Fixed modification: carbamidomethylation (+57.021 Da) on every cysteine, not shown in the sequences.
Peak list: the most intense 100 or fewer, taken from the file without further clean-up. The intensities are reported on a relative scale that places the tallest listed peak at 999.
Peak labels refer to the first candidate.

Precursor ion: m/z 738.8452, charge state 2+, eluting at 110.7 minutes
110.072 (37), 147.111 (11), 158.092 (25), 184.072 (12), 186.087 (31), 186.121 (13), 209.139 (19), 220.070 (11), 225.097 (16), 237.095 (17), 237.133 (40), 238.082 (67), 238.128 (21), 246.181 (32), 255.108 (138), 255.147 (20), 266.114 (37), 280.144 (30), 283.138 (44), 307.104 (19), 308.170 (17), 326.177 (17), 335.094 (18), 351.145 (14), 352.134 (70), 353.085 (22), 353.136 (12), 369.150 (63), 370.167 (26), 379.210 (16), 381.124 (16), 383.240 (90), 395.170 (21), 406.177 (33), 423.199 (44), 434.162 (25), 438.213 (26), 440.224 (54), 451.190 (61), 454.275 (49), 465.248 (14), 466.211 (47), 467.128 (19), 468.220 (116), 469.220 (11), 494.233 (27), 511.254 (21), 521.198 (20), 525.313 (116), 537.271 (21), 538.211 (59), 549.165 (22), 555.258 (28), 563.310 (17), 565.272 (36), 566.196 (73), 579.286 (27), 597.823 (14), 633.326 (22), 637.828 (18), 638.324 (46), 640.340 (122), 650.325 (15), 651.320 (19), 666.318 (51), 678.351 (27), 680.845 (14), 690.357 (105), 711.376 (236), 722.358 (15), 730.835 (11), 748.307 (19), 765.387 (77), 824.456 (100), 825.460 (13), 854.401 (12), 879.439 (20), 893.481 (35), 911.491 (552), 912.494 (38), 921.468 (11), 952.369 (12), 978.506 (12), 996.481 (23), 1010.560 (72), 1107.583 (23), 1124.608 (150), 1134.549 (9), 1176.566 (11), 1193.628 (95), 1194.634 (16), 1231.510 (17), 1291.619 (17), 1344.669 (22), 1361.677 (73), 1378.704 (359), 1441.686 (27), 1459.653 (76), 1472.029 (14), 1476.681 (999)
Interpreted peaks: 147.111 is y_1 +K, 246.181 is y_2 +V, 383.240 is y_3 +H, 454.275 is y_4 +A, 525.313 is y_5 +A, 640.340 is y_6 +D, 711.376 is y_7 +A, 824.456 is y_8 +L, 911.491 is y_9 +S, 1010.560 is y_10 +V, 1124.608 is y_11 +N, 186.087 is b_2 +NA, 353.085 is b_3 +S[+79.9663], 467.128 is b_4 +N, 566.196 is b_5 +V, 952.369 is b_9, 1231.510 is b_12 +AAH, 893.481 is y_9-18, 1107.583 is y_11-17, 1193.628 is y_12-98, 255.108 is b_3-98, 369.150 is b_4-98, 468.220 is b_5-98, 549.165 is b_5-17, 748.307 is b_7-18, 854.401 is b_9-98, 996.481 is b_11-98, 158.092 is a_2, 1476.681 is precursor, 209.139 is internal-HV-28, 237.133 is internal-HV, 308.170 is internal-AHV, 379.210 is internal-AAHV, 110.072 is immonium H, 469.220 is b_5-98+i, 825.460 is y_8+i, 912.494 is y_9+i, 1194.634 is y_12-98+i
Top hit: NAS[+79.9663]NVSLADAAHVK
Estimated probability: 0.99
Runners-up: n/a
Modifications: phosphorylation on S3; Molecular formula: C58H98N19O24P; Matched intensity: 62%; Bond coverage: 12 of 13; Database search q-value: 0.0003; Neutral mass: 1475.676 Da

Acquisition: Recorded for this sample: organism: Hordeum vulgare; material: seed embryo; extract: phosphopeptide enrichment (HAMMOC). Protein digestion was performed with trypsin. Instrument of acquisition: TripleTOF 5600.